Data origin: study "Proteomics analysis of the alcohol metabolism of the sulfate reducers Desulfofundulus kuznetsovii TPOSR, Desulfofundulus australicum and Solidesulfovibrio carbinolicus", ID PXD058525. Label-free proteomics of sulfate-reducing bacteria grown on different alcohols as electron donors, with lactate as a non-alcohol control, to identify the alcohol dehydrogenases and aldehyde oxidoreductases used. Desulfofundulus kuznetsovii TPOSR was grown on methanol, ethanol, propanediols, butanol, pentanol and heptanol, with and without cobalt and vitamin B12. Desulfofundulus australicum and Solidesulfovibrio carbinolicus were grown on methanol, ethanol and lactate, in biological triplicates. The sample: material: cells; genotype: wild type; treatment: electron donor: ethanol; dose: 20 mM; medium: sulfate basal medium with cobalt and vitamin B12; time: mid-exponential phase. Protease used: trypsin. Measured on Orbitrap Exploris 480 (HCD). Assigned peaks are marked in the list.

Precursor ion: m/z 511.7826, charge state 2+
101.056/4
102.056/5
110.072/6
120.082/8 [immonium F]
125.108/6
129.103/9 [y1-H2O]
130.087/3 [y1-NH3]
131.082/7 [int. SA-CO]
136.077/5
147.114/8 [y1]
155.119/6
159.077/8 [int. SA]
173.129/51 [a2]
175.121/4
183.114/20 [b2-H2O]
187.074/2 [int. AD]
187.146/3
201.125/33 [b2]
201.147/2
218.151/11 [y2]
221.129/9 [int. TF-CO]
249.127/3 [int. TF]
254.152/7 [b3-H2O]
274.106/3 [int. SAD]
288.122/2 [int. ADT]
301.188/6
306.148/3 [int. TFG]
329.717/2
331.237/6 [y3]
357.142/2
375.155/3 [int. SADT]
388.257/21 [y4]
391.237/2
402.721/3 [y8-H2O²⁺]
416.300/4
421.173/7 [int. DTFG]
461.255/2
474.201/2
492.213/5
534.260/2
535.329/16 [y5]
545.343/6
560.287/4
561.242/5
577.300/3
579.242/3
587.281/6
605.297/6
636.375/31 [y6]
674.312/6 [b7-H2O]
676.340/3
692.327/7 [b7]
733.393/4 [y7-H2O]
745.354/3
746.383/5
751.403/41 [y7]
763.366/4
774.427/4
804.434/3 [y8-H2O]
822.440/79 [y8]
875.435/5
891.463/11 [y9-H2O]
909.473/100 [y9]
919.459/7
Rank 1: LSADTFGLAK, 99%
PTMs: none; Chemical formula: C46H75N11O15; Precursor error: +6.1 ppm; Explained intensity: 80%; Bonds covered: 9 of 9; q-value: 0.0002; From protein: Aspartate carbamoyltransferase (pyrB, A0A4P6HX06); Position in protein: 70-79; Precursor neutral mass: 1021.551 Da